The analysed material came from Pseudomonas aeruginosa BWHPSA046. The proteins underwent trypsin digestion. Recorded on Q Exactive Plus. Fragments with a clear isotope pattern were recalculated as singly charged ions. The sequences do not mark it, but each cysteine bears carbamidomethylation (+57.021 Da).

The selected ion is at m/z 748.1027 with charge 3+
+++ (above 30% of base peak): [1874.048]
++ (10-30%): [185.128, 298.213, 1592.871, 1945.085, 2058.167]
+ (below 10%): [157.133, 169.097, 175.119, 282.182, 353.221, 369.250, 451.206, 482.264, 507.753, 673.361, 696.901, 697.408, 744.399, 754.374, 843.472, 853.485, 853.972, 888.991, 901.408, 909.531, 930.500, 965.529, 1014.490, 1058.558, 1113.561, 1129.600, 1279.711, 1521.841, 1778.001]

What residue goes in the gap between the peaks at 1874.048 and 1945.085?
A residue mass of 71.037, that of alanine (A), matches the observed gap of 71.037.

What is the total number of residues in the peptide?
22 amino acid residues.

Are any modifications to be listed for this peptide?
No, nothing to report.

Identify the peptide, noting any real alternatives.
ALLAPALAEIAALDAERPALPR (0.99)

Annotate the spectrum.
a2 (157.133), int. AP (169.097), y1 (175.119), b2 (185.128), int. LAP (282.182), b3 (298.213), int. LAPA (353.221), b4 (369.250), int. PALAE (482.264), y13^2 (696.901), y13^2 M+1 (697.408), y16^2 (853.485), y8 (909.531), y12 (1279.711), y14 (1521.841), y15 (1592.871), y18 (1874.048), y19 (1945.085), y20 (2058.167)

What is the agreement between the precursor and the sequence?
The calculated m/z comes out at 748.1021, for an error of +0.8 ppm.